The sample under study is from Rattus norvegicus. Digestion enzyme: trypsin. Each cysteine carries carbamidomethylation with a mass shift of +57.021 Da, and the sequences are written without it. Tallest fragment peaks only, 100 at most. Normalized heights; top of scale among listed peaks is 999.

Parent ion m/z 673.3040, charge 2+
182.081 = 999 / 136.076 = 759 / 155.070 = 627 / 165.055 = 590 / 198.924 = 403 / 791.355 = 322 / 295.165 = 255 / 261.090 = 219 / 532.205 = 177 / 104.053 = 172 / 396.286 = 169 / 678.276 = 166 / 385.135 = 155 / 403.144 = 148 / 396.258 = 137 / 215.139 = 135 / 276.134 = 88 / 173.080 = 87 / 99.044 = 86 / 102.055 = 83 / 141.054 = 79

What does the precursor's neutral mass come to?
The neutral mass is 1344.593 Da, from (m/z − 1.00728) × 2.

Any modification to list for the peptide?
No reportable modification.

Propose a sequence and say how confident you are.
DGETFQLMELY 99%

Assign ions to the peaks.
y(1)+ 182.08; y(2)+ 295.17; b(4)+ 403.14; b(6)+ 678.28; b(7)+ 791.36; b(4)-H2O+ 385.14; b(5)-H2O+ 532.21; ME internal 261.09; FQ internal 276.13; imm. E 102.06; imm. M 104.05; imm. Y 136.08

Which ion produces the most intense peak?
Peak at m/z 182.081, assigned y(1)+: the last residue (Y), charge 1+.

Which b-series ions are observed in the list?
b4, b6 and b7.